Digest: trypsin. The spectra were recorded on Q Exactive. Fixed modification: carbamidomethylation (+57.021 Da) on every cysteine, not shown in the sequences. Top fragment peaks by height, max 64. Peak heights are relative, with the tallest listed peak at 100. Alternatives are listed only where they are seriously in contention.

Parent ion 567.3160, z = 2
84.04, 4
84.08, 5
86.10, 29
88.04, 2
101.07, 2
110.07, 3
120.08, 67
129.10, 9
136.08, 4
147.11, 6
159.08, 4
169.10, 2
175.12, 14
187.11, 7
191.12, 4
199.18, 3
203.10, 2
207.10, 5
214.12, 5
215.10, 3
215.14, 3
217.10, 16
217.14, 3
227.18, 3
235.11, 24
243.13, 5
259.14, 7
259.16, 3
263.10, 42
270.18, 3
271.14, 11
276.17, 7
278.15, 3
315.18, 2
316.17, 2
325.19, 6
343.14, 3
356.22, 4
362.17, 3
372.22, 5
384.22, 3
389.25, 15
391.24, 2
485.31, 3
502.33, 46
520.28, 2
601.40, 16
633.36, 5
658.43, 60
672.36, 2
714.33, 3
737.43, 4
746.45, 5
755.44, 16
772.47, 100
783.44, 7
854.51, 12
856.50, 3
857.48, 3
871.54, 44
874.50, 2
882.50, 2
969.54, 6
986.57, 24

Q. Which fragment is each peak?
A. y7 = 772.47 | imm F = 120.08 | y6 = 658.43 | y4 = 502.33 | y8 = 871.54 | b2 = 263.10 | imm L/I = 86.10 | a2 = 235.11 | y9 = 986.57 | y7-NH3 = 755.44 | y5 = 601.40 | y3 = 389.25 | y1 = 175.12 | y8-NH3 = 854.51 | VNG internal = 271.14 | y2-NH3 = 259.14 | y2 = 276.17 | DV-CO internal = 187.11 | y9-NH3 = 969.54 | y3-NH3 = 372.22 | VN internal = 214.12 | LT internal = 215.14 | b3 = 362.17 | IL-CO internal = 199.18 | GVI internal = 270.18 | IL internal = 227.18 | DV internal = 215.10 | y4-NH3 = 485.31 | NGVI internal = 384.22 | imm D = 88.04

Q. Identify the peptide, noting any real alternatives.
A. FDVNGVILTR (highly likely)

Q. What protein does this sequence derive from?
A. Tetratricopeptide repeat protein (FUT82_11740, A0A0B7H223, Treponema phagedenis), residues 178 to 187.